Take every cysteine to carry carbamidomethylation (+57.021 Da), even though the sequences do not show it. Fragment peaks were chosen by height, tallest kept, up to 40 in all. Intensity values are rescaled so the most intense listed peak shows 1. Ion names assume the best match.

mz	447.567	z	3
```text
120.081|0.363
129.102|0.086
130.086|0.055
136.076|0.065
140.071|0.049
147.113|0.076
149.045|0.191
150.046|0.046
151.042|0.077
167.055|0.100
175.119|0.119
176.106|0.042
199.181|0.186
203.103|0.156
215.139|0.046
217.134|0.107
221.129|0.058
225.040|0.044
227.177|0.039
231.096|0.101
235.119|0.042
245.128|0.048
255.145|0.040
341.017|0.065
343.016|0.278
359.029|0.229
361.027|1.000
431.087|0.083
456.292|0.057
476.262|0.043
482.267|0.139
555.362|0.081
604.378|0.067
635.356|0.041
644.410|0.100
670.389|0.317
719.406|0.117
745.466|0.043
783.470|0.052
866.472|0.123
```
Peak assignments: 120.08 (imm F), 175.12 (y1), 203.10 (a2), 231.10 (b2), 482.27 (y8^2+), 604.38 (y5), 719.41 (y6), 866.47 (y7)
Matches: {"TEFPFDSTIKR": "99%"}
Mods: none
Precursor neutral mass: 1339.679 Da

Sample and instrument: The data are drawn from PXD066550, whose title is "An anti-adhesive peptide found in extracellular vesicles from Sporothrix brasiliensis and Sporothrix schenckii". Organism of origin: Sporothrix sp. Digestion was done with trypsin. These are HCD spectra acquired on Orbitrap Exploris 480.